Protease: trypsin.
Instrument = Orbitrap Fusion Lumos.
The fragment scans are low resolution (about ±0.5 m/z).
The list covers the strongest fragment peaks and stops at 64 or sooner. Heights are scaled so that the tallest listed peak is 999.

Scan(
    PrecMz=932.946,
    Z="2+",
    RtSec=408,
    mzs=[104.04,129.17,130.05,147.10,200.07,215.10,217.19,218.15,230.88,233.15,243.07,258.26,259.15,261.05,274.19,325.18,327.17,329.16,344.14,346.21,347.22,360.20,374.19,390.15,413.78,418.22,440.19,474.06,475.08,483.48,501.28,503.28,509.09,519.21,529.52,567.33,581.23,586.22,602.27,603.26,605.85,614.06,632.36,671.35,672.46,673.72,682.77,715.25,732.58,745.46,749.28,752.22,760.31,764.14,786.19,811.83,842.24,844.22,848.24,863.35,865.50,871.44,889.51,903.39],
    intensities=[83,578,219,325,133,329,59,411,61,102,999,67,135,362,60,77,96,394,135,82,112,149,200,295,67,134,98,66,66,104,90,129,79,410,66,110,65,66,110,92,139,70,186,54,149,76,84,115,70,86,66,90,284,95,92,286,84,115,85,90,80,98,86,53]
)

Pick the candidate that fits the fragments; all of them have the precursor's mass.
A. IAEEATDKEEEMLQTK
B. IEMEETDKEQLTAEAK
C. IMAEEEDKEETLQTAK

(B)
How many b and y ions does each candidate match? 3 for A, 15 for B and 4 for C.

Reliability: almost certain, 99%
Interpreted peaks: 147.10 y1, 218.15 y2, 347.22 y3, 418.22 y4, 519.21 y5, 632.36 y6, 889.51 y8, 243.07 b2, 374.19 b3, 503.28 b4, 848.24 b7, 129.17 y1-H2O, 200.07 y2-H2O, 329.16 y3-H2O, 501.28 y5-H2O, 871.44 y8-H2O, 715.25 b6-H2O, 215.10 a2, 346.21 a3, 760.31 y7 or b13^2, 104.04 imm M